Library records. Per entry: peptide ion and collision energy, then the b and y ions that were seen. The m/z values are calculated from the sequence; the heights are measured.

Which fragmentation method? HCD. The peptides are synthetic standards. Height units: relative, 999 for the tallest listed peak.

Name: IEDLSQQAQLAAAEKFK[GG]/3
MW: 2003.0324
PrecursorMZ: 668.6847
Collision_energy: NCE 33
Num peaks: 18
243.134 380 b2
261.156 310 y1
358.161 549 b3
408.224 470 y2
471.245 180 b4
536.319 490 y3
558.277 90 b5
665.362 370 y4
686.336 180 b6
736.399 739 y5
807.436 989 y6
814.394 290 b7
878.473 999 y7
885.431 220 b8
991.557 400 y8
1013.490 380 b9
1119.616 90 y9
1190.653 90 y10

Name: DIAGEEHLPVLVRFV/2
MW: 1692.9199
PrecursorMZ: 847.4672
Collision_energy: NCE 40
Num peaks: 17
229.118 210 b2
265.155 30 y2
300.155 70 b3
357.177 80 b4
421.256 80 y3
486.219 50 b5
520.324 50 y4
615.262 40 b6
633.408 70 y5
732.477 30 y6
752.321 140 b7
829.529 999 y7
865.405 40 b8
942.614 200 y8
1079.672 110 y9
1208.715 50 y10
1394.779 20 y12

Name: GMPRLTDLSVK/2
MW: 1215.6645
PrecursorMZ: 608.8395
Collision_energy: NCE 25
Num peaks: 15
147.113 380 y1
189.069 40 b2
246.181 160 y2
333.213 120 y3
446.297 859 y4
486.253 70 b9^2+
514.809 170 y9^2+
555.307 20 b5
656.355 20 b6
771.382 999 b7
775.456 20 y7
884.466 140 b8
971.498 310 b9
1028.610 30 y9
1070.566 519 b10

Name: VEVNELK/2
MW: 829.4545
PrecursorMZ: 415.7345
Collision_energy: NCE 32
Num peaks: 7
147.113 158 y1
229.118 526 b2
260.197 452 y2
389.239 126 y3
503.282 379 y4
602.351 999 y5
731.393 768 y6

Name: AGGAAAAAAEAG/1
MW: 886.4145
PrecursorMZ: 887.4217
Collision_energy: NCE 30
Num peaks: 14
186.087 30 b3
257.124 150 b4
276.119 20 y3
328.162 420 b5
347.156 20 y4
399.199 859 b6
418.193 10 y5
470.236 999 b7
489.230 50 y6
541.273 819 b8
560.267 10 y7
612.310 320 b9
741.353 260 b10
812.390 60 b11

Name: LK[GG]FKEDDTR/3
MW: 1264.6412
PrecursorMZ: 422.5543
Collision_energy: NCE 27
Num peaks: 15
175.119 50 y1
276.167 999 y2
356.229 40 b2
380.721 30 b5^2+
382.183 120 y6^2+
391.194 140 y3
438.235 20 b6^2+
455.717 689 y7^2+
495.748 50 b7^2+
503.298 30 b3
506.221 220 y4
576.786 599 y8^2+
635.263 529 y5
763.358 130 y6
910.427 160 y7

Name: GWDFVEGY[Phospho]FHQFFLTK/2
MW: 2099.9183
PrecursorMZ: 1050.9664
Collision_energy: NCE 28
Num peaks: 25
147.113 110 y1
244.108 300 b2
248.160 360 y2
359.135 999 b3
361.245 220 y3
506.203 350 b4
508.313 190 y4
605.272 250 b5
655.381 320 y5
684.313 70 y10^2+
748.834 180 y11^2+
783.440 290 y6
798.368 270 y12^2+
871.903 480 y13^2+
920.499 280 y7
929.416 400 y14^2+
1067.567 380 y8
1310.597 70 y9
1318.493 80 b10
1367.618 889 y10
1446.551 90 b11
1496.661 599 y11
1593.620 90 b12
1595.729 340 y12
1857.825 80 y14

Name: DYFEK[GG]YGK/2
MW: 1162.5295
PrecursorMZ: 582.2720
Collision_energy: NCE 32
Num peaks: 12
147.113 100 y1
204.134 290 y2
279.098 609 b2
367.198 559 y3
426.166 90 b3
443.227 250 y6^2+
524.759 50 y7^2+
555.209 20 b4
609.336 549 y4
738.378 639 y5
797.346 20 b5
885.446 999 y6

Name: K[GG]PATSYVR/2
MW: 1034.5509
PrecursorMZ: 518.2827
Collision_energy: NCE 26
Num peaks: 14
175.119 70 y1
274.187 20 y2
340.198 180 b2
397.214 130 y7^2+
411.235 150 b3
437.251 20 y3
512.283 60 b4
524.283 120 y4
599.315 10 b5
625.330 210 y5
696.367 450 y6
762.378 30 b6
793.420 999 y7
861.446 60 b7

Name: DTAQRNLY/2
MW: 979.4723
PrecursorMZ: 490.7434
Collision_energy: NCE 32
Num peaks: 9
182.081 210 y1
217.082 320 b2
295.165 60 y2
565.309 490 y4
572.279 80 b5
686.322 350 b6
693.368 470 y5
764.405 999 y6
799.406 120 b7

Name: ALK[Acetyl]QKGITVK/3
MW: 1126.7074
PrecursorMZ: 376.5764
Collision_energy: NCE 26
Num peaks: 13
147.113 150 y1
185.128 70 b2
246.181 40 y2
323.218 10 y6^2+
347.229 80 y3
355.234 30 b3
460.313 20 y4
472.300 999 y8^2+
517.334 110 y5
528.842 380 y9^2+
645.429 70 y6
668.409 20 b6
773.488 40 y7

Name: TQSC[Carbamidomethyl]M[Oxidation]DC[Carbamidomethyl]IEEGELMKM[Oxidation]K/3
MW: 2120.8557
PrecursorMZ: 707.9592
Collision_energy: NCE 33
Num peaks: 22
147.113 280 y1
230.114 999 b2
294.148 380 y2
317.146 120 b3
333.688 60 y5^2+
422.243 270 y3
426.720 130 y7^2+
491.241 50 y8^2+
553.284 300 y4
555.762 70 y9^2+
666.368 180 y5
692.319 60 y11^2+
795.410 50 y6
823.351 100 y13^2+
852.432 330 y7
899.269 50 b7
903.366 50 y14^2+
914.865 490 b15^2+
946.882 390 y15^2+
981.474 290 y8
1110.517 320 y9
1223.601 50 y10

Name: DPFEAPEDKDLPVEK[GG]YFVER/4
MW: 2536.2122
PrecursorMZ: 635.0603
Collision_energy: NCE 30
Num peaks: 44
175.119 160 y1
213.087 270 b2
275.653 20 y4^2+
304.162 190 y2
357.184 30 y5^2+
360.155 200 b3
403.230 360 y3
478.253 230 y6^2+
489.198 260 b4
515.230 50 b9^2+
542.775 100 y7^2+
550.298 879 y4
560.235 320 b5
572.743 130 b10^2+
584.637 40 y13^3+
592.309 60 y8^2+
629.285 100 b11^2+
640.835 400 y9^2+
657.288 20 b6
660.002 340 y15^3+
677.812 70 b12^2+
683.681 190 y16^3+
697.377 70 y10^2+
713.362 999 y5
726.695 50 y17^3+
727.346 70 b13^2+
775.718 60 y18^3+
786.330 40 b7
788.374 20 b19^3+
791.867 30 b14^2+
818.938 40 y12^2+
876.452 60 y13^2+
912.936 20 b15^2+
940.973 40 y14^2+
955.500 180 y6
989.499 270 y15^2+
1025.018 100 y16^2+
1029.452 10 b9
1084.542 150 y7
1089.539 20 y17^2+
1144.479 70 b10
1183.611 40 y8
1257.563 80 b11
1280.663 50 y9